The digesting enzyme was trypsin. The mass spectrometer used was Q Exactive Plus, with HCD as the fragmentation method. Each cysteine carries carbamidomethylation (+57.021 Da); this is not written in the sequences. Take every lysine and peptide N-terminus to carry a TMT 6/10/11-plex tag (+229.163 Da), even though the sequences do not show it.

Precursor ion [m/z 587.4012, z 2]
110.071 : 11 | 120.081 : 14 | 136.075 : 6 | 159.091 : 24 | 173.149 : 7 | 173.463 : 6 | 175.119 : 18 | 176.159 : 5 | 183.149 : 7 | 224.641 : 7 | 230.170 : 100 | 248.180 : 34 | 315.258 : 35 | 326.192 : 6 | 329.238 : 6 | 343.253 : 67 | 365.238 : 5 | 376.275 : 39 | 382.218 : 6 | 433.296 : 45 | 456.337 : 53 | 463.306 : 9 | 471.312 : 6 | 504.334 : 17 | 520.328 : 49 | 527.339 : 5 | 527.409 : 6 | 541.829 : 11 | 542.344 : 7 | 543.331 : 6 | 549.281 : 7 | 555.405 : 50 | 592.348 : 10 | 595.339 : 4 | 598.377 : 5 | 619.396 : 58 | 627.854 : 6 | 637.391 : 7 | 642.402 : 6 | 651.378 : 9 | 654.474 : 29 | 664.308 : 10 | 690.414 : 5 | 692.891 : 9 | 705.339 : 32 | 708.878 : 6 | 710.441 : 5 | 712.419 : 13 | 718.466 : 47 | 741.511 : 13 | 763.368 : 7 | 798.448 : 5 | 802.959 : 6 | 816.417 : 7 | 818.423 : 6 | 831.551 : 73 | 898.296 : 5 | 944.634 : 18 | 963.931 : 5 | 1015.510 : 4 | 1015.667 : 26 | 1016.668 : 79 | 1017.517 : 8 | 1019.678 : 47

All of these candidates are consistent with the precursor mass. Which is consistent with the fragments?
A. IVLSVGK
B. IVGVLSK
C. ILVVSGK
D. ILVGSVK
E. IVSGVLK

The answer is C.

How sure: 99%
Peak identities:
- whole tag, 230.170
- a1, 315.258
- b1, 343.253
- y1, 376.275
- y2, 433.296
- b2, 456.337
- y3, 520.328
- a3, 527.409
- b3, 555.405
- y4, 619.396
- b4, 654.474
- y5, 718.466
- b5, 741.511
- y6, 831.551